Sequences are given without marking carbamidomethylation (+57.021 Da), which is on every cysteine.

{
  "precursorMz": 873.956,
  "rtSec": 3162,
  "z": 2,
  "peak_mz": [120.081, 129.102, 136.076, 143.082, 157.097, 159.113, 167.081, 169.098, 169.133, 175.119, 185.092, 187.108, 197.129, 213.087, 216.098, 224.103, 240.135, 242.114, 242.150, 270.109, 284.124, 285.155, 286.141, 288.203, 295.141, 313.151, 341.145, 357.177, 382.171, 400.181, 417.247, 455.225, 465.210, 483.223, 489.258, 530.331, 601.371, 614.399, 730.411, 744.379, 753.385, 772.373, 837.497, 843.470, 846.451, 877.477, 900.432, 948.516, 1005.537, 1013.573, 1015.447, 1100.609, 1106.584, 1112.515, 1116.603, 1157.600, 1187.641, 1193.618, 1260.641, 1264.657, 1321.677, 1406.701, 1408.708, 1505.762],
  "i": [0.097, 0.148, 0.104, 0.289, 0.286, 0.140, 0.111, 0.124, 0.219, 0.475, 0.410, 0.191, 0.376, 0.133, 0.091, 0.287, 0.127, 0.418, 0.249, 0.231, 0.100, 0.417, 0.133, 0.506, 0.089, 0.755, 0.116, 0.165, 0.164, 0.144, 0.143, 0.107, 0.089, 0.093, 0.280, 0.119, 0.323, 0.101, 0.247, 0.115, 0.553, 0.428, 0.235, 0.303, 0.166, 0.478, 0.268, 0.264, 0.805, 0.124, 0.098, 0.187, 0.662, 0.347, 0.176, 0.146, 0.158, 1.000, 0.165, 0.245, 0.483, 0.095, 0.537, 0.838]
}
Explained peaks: 1193.618 = y11; 1505.762 = y15; 1005.537 = y9; 313.151 = int PSGA; 1106.584 = y10; 753.385 = y15^2; 1408.708 = y14; 288.203 = y2; 1321.677 = y13; 877.477 = y7; 175.119 = y1; 242.114 = int PSG; 185.092 = int PS; 197.129 = int VP; 601.371 = y5; 143.082 = b2; 224.103 = int PSG-H2O; 157.097 = int PS-CO; 948.516 = y8; 242.150 = b3; 730.411 = y6; 1264.657 = y12; 169.133 = int VP-CO; 400.181 = int PSGAS; 417.247 = y3; 530.331 = y4; 744.379 = y15-H2O^2; 167.081 = int PS-H2O; 120.081 = F immonium; 216.098 = int SGA
Sequence: AAVPSGASTGAFEALELR
How sure: medium
Other possibilities: AAVPSGASTGAFEAIELR - very low
Observed mass: 1745.897 Da

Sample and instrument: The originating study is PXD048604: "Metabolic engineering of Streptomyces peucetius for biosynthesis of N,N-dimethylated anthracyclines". This sample is of Streptomyces peucetius subsp. caesius origin. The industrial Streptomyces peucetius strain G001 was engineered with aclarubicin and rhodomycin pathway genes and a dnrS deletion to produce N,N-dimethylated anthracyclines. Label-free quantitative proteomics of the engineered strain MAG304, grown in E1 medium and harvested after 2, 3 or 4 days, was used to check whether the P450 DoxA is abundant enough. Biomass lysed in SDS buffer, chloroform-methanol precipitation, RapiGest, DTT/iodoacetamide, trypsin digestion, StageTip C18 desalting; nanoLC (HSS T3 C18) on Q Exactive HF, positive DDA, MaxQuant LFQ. Protein cleavage by trypsin. Acquisition details: instrument Q Exactive HF, fragmentation HCD.